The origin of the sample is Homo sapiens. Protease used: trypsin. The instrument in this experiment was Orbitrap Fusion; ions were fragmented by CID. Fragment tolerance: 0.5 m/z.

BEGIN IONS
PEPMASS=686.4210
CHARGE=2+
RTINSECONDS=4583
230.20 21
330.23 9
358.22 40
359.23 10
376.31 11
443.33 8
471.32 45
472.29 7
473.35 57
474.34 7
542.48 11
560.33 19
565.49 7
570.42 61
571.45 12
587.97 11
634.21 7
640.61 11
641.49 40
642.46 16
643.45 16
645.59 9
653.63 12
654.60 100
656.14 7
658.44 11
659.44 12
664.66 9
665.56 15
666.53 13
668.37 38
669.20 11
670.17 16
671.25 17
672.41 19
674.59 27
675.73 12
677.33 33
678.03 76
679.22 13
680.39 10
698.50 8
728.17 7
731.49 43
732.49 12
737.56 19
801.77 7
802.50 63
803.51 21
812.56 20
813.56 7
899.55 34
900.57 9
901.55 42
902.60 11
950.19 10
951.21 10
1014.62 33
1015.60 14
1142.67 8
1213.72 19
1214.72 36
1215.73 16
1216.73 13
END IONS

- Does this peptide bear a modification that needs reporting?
  Yes, this peptide carries a TMT 6/10/11-plex tag on the N-terminus and a TMT 6/10/11-plex tag on K9.

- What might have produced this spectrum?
  [TMT6plex]-QLVAGNSPK[TMT6plex]
Match probability: 99%

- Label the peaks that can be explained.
  802.50,y6
570.42,b3
473.35,y2
471.32,b2
731.49,y5
901.55,y7
641.49,b4
358.22,b1
899.55,b7
1014.62,y8
677.33,precursor-H2O^2+
674.59,y4
803.51,y6 iso1
812.56,b6
560.33,y3
642.46,b4 iso1
1015.60,y8 iso1
571.45,b3 iso1
675.73,y4 iso1
732.49,y5 iso1
542.48,a3 or y3-H2O
376.31,y1
902.60,y7 iso1
900.57,b7 iso1
330.23,a1
443.33,a2
698.50,b5
472.29,b2 iso1
474.34,y2 iso1
813.56,b6 iso1

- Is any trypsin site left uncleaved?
  Missed sites: 0.